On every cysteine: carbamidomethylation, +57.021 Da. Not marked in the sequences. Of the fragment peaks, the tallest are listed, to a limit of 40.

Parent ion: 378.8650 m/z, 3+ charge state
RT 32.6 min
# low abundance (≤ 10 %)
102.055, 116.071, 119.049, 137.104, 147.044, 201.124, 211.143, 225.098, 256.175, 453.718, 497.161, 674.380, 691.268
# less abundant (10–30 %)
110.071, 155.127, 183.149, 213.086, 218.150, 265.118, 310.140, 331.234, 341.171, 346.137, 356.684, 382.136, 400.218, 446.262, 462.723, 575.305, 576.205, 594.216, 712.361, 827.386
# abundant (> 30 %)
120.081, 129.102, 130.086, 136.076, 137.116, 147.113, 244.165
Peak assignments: 147.113 = y1 +K; 218.150 = y2 +A; 331.234 = y3 +L; 446.262 = y4 +D; 575.305 = y5 +E; 712.361 = y6 +H; 356.684 = y6(2+); 827.386 = y7 +N[Deamidated]; 462.723 = y8(2+) +P; 341.171 = y9(3+) +P; 211.143 = b2 +LP; 129.102 = y1-H2O; 130.086 = y1-NH3; 201.124 = y2-NH3; 453.718 = y8-H2O(2+); 183.149 = a2; 310.140 = PPN[Deamidated] internal; 382.136 = N[Deamidated]HE internal; 497.161 = N[Deamidated]HED internal; 594.216 = PN[Deamidated]HED internal; 691.268 = PPN[Deamidated]HED internal; 102.055 = imm E; 110.071 = imm H
Peptide call: LPPN[Deamidated]HEDLAK
Conf.: very strong
Modifications: deamidation on N4
Formula: C50H79N13O17
Monoisotopic mass: 1133.5717 Da
Precursor mass error: +1.3 ppm
Explained intensity: 55%
Bonds covered: 9 of 9
Neutral mass: 1133.573 Da
Order not shown by the fragments: none

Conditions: Sample from Homo sapiens. Conditions of this sample: material: breast tumour tissue (FFPE) spiked with super-SILAC mix. Proteolysis: trypsin. Fragmentation method: HCD.